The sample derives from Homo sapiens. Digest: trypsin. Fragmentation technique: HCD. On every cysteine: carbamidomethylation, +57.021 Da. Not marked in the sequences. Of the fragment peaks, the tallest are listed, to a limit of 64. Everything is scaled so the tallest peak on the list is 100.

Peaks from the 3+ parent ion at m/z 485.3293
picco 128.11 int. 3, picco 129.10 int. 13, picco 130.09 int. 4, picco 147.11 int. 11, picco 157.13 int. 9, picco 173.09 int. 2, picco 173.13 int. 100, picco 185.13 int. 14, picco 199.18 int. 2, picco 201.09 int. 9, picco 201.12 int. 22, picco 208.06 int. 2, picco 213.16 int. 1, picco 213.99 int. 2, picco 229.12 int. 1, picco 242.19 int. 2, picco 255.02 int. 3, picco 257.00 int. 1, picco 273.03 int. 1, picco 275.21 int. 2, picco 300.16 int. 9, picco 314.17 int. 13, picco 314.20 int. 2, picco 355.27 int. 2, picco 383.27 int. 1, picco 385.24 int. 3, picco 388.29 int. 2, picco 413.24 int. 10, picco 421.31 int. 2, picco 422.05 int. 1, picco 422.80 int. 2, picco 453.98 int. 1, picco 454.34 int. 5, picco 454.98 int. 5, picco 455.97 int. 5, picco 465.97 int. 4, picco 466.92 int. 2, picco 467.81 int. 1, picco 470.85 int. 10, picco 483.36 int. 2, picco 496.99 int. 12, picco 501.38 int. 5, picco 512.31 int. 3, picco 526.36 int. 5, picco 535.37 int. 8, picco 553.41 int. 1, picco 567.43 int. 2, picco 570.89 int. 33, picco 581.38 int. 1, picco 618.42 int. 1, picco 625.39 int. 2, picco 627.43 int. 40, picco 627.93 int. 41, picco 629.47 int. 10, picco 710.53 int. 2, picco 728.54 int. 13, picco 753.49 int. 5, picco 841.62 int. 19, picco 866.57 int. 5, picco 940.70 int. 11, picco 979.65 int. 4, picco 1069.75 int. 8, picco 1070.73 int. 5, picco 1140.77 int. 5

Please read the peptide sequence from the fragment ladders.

For the precursor at m/z 485.3293 in charge state 3+, the neutral mass is 1452.966 Da.

y series, reading in from the C-terminus, initial value water plus a proton (19.018):
y1 147.11: +128.09 = K
y2 275.21: +128.10 = K
y3 388.29: +113.08 = L/I
y4 501.38: +113.09 = L/I
y5 629.47: +128.09 = K
y6 728.54: +99.07 = V
y7 841.62: +113.08 = L/I
y8 940.70: +99.08 = V
y9 1069.75: +129.05 = E
y10 1140.77: +71.02 = A
Delta mass, final y ion to intact peptide (MH+): 313.20 = an unassigned stretch

From a start of one proton (1.007), the b ions read from the N-terminal end:
b2 201.12: +200.11 = a mass that would fit L/I + S, or T + V
b3 314.20: +113.08 = L/I
b4 385.24: +71.04 = A

That gives <gap 200.11>LAEVLVKLLKK; these steps do not settle the rest. Mass does not tell L from I, so L stands for either.

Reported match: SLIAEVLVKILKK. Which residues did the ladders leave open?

- SL: calculated 200.116, observed 200.11
The whole peptide comes to 1452.964 Da, against 1452.966 measured.

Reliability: very high
Labelled peaks:
129.10  y1-H2O
130.09  y1-NH3
147.11  y1
157.13  int(IA-CO)
173.09  int(AE-CO)
173.13  a2
185.13  int(IA)
201.09  int(AE)
201.12  b2
213.16  int(VL)
229.12  int(EV)
242.19  int(KI)
275.21  y2
300.16  int(AEV)
314.17  int(IAE)
314.20  b3
355.27  int(KIL)
385.24  b4
388.29  y3
413.24  int(IAEV)
421.31  y7^2+
454.34  int(LVKI)
470.85  y8^2+
483.36  y4-H2O
501.38  y4
526.36  y9-H2O^2+
535.37  y9^2+
570.89  y10^2+
581.38  b11-H2O^2+
618.42  y11-H2O^2+
627.43  y11^2+
627.93  y11^2+ isotope
629.47  y5
728.54  y6
841.62  y7
940.70  y8
1069.75  y9
1140.77  y10